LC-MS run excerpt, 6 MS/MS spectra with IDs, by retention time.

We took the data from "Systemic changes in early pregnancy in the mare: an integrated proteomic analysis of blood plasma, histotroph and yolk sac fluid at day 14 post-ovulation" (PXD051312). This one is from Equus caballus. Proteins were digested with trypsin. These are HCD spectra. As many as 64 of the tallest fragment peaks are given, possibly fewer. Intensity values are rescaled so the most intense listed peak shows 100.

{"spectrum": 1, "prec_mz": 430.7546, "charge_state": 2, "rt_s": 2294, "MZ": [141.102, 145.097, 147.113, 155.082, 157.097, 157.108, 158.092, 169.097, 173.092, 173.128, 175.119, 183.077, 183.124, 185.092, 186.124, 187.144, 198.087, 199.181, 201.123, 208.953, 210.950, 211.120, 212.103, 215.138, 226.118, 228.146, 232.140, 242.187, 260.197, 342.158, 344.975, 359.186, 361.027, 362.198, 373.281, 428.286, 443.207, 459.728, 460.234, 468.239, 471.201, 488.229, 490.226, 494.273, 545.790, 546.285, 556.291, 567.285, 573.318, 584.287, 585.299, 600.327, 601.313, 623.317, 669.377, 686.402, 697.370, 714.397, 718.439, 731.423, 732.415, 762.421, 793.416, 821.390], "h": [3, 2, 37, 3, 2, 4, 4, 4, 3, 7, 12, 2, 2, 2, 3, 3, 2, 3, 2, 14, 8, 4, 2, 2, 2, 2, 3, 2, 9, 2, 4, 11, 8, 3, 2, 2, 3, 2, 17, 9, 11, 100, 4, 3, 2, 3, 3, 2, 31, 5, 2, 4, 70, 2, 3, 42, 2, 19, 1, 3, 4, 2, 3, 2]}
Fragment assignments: 488.229 -> b4 | 601.313 -> b5 | 686.402 -> a6 | 147.113 -> y1 | 573.318 -> a5 | 714.397 -> b6 | 460.234 -> a4 | 359.186 -> b3 | 471.201 -> b4-NH3 | 260.197 -> y2 | 584.287 -> b5-NH3 | 211.120 -> b2-NH3 | 342.158 -> b3-NH3 | 242.187 -> y2-H2O | 697.370 -> b6-NH3 | 228.146 -> b2 | 373.281 -> y3
First choice: RAMELLK
Posterior probability: 95%
Calculated monoisotopic mass: 859.4950 Da; Explained intensity: 69%; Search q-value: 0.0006; Observed mass: 859.495 Da

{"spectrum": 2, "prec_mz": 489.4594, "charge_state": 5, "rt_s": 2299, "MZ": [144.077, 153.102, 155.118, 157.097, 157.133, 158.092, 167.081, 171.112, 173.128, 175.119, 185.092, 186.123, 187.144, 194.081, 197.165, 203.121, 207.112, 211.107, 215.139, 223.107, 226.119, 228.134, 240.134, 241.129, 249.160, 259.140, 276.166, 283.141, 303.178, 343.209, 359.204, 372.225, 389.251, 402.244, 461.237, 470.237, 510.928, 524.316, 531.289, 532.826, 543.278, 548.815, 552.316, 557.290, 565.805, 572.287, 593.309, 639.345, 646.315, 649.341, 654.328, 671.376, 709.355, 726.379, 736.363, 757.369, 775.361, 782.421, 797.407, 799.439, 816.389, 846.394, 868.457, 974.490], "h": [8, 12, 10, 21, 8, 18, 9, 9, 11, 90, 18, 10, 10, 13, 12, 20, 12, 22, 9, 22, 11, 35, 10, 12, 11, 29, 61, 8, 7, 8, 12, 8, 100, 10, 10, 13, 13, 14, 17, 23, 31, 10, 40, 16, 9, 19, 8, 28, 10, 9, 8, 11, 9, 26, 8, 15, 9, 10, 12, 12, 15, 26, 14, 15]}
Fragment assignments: 389.251 -> y3 | 175.119 -> y1 | 276.166 -> y2 | 552.316 -> y4 | 228.134 -> b2 | 259.140 -> y2-NH3 | 639.345 -> y5 | 726.379 -> y6 | 211.107 -> b2-NH3 | 157.097 -> int(PS-CO) | 158.092 -> y1-NH3 | 185.092 -> int(PS) | 868.457 -> y8 | 797.407 -> y7 | 359.204 -> int(TTR) | 187.144 -> int(LT-CO) | 186.123 -> y3-H2O++ | 167.081 -> int(PS-H2O) | 709.355 -> y13++ | 215.139 -> int(LT) | 372.225 -> y3-NH3
First choice: VQTTRPSKQSNGKYAASSYLTR
Posterior probability: 90%
Calculated monoisotopic mass: 2442.2615 Da; Explained intensity: 52%; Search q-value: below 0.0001; Observed mass: 2442.261 Da
Apparently also in the isolation window: MVQEAEKYKAEDEVQR (4+, m/z 488.99): 303.178 -> y2 | 402.244 -> y3 | 531.289 -> y4 | 646.315 -> y5 | 775.361 -> y6 | 816.389 -> b7 | 846.394 -> y7 | 974.490 -> y8

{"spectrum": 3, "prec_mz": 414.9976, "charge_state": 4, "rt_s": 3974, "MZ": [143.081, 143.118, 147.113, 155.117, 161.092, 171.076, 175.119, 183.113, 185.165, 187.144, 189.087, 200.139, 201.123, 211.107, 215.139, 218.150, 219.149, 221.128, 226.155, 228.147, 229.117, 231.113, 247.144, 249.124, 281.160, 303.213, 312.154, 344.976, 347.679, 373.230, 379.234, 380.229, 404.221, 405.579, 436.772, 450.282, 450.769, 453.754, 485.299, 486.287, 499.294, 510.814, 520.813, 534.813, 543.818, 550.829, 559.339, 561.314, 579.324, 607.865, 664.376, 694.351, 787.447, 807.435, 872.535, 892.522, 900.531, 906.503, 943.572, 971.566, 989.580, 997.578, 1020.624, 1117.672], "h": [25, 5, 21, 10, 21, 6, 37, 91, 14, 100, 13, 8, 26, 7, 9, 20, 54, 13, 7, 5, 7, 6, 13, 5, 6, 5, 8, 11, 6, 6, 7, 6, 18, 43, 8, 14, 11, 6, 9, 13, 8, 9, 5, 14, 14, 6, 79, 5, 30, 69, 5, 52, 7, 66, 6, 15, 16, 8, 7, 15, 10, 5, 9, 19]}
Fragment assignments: 559.339 -> y9++ | 607.865 -> y10++ | 405.579 -> y10+++ | 201.123 -> a2 | 147.113 -> y1 | 218.150 -> y2 | 1117.672 -> y9 | 892.522 -> y7 | 1020.624 -> y8 | 510.814 -> y8++ | 312.154 -> b3-H2O | 200.139 -> y2-H2O | 787.447 -> int(PKYREL) | 211.107 -> b2-H2O | 229.117 -> b2 | 373.230 -> y9+++ | 550.829 -> y9-NH3++
First choice: EVTLPPKYRELLAK
Posterior probability: 99%
Calculated monoisotopic mass: 1655.9610 Da; Explained intensity: 30%; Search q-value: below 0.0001; Observed mass: 1655.961 Da
Apparently also in the isolation window: STFVLDEFKR (3+, m/z 414.56): 175.119 -> y1 | 189.087 -> b2 | 303.213 -> y2 | 450.282 -> y3 | 579.324 -> y4 | 694.351 -> y5 | 807.435 -> y6 | 906.503 -> y7

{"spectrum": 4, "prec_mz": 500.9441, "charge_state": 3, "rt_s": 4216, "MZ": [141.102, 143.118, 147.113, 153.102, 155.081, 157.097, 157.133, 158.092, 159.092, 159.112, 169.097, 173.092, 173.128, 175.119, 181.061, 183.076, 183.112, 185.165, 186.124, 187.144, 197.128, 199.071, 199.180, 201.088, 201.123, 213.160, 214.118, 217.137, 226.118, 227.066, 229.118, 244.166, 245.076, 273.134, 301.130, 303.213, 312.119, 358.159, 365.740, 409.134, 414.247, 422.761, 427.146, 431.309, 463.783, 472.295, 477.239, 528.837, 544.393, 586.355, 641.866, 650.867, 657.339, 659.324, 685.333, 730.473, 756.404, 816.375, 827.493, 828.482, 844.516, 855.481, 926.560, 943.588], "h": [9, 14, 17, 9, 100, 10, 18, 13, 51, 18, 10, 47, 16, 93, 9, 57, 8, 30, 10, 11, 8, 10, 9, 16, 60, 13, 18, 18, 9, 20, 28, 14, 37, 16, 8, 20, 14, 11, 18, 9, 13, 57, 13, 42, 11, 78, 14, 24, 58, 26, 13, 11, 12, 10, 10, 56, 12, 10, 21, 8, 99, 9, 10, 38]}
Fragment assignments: 844.516 -> y6 | 175.119 -> y1 | 472.295 -> y7++ | 201.123 -> int(DI-CO) | 544.393 -> y4 | 422.761 -> y6++ | 183.076 -> b2-H2O | 730.473 -> y5 | 159.092 -> immonium W | 173.092 -> a2 | 431.309 -> y3 | 943.588 -> y7 | 245.076 -> int(ED) | 185.165 -> int(IV-CO) | 229.118 -> int(DI) | 586.355 -> y9++ | 528.837 -> y8++ | 827.493 -> y6-NH3 | 303.213 -> y2 | 227.066 -> int(ED-H2O) | 214.118 -> int(VN) | 365.740 -> y5++ | 201.088 -> b2 | 273.134 -> int(NW-CO) | 312.119 -> b3-H2O | 641.866 -> y10-H2O++ | 158.092 -> y1-NH3 | 213.160 -> int(IV) | 427.146 -> b4-H2O | 414.247 -> y6-NH3++ | 650.867 -> y10++ | 358.159 -> int(EDI) | 463.783 -> y7-NH3++ | 186.124 -> int(VN-CO) | 926.560 -> y7-NH3 | 301.130 -> int(NW)
First choice: EAEDIVNWLKKR
Posterior probability: 99%
Calculated monoisotopic mass: 1499.8096 Da; Explained intensity: 74%; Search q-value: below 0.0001; Observed mass: 1499.810 Da

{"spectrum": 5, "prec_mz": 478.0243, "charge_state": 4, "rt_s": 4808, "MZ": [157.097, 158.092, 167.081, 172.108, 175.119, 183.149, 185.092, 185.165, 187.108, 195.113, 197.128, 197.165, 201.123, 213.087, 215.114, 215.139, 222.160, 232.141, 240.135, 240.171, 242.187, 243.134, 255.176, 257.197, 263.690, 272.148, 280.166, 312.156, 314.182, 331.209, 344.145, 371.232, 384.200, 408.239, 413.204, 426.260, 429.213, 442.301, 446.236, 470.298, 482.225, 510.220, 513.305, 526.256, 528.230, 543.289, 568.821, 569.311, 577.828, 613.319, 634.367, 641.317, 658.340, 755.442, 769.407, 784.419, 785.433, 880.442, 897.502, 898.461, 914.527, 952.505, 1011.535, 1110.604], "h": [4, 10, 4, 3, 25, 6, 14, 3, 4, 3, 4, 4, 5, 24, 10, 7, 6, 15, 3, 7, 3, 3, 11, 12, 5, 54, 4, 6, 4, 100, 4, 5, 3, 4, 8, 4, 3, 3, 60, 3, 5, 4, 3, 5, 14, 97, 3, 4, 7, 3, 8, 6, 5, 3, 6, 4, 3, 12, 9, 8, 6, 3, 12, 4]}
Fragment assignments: 331.209 -> y3 | 543.289 -> y5 | 446.236 -> y4 | 272.148 -> y5++ | 175.119 -> y1 | 213.087 -> int(PD) | 232.141 -> y2 | 528.230 -> int(PSLDD) | 185.092 -> int(PS) | 257.197 -> b2 | 158.092 -> y1-NH3 | 215.114 -> y2-NH3 | 897.502 -> b8 | 634.367 -> b11++ | 413.204 -> int(PSLD) | 240.171 -> b2-NH3 | 215.139 -> int(EL-CO) | 577.828 -> b10++ | 312.156 -> int(VPD) | 641.317 -> int(PSLDDL) | 201.123 -> int(SL) | 371.232 -> int(LKE) | 784.419 -> b7 | 197.128 -> int(VP) | 157.097 -> int(VG) | 314.182 -> y3-NH3 | 569.311 -> b10-NH3++ | 167.081 -> int(PS-H2O) | 344.145 -> int(LDD) | 755.442 -> y7 | 384.200 -> b7-NH3++ | 242.187 -> int(LK) | 243.134 -> int(EL) | 429.213 -> y4-NH3 | 470.298 -> int(KELV) | 513.305 -> b9++ | 568.821 -> b10-H2O++
First choice: KKPSLDDLKELVPDVGR
Posterior probability: 99%
Calculated monoisotopic mass: 1908.0680 Da; Explained intensity: 80%; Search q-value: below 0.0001; Observed mass: 1908.068 Da

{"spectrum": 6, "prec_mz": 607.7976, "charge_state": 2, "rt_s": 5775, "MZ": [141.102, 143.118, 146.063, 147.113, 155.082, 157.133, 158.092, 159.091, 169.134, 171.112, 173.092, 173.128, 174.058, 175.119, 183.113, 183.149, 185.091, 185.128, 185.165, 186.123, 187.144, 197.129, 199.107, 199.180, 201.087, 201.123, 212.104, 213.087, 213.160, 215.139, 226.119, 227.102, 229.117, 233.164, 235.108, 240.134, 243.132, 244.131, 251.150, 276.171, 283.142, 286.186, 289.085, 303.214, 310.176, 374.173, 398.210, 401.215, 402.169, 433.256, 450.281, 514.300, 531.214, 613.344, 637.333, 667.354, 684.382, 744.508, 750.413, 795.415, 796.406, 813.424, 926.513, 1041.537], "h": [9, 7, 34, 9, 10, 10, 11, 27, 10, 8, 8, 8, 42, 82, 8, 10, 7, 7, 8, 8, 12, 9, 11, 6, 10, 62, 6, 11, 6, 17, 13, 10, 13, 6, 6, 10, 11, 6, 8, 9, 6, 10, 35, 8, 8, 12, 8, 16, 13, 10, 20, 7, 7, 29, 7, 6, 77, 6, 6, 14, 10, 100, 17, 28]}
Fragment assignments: 813.424 -> y6 | 175.119 -> y1 | 684.382 -> y5 | 201.123 -> int(DI-CO) | 174.058 -> b1 | 289.085 -> b2 | 146.063 -> a1 | 613.344 -> y4 | 1041.537 -> y8 | 450.281 -> y3 | 215.139 -> int(IE-CO) | 926.513 -> y7 | 795.415 -> y6-H2O | 229.117 -> int(DI) | 402.169 -> b3 | 374.173 -> a3 | 243.132 -> int(IE) | 158.092 -> y1-NH3 | 201.087 -> int(EA) | 286.186 -> y2-NH3 | 433.256 -> y3-NH3 | 276.171 -> int(FK) | 303.214 -> y2 | 173.092 -> int(EA-CO) | 398.210 -> y6-H2O++ | 531.214 -> b4 | 667.354 -> y5-NH3 | 235.108 -> int(AY)
First choice: [Acetyl]-MDIEAYFKR
Posterior probability: 99%
Calculated monoisotopic mass: 1213.5801 Da; Explained intensity: 68%; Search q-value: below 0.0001; Observed mass: 1213.581 Da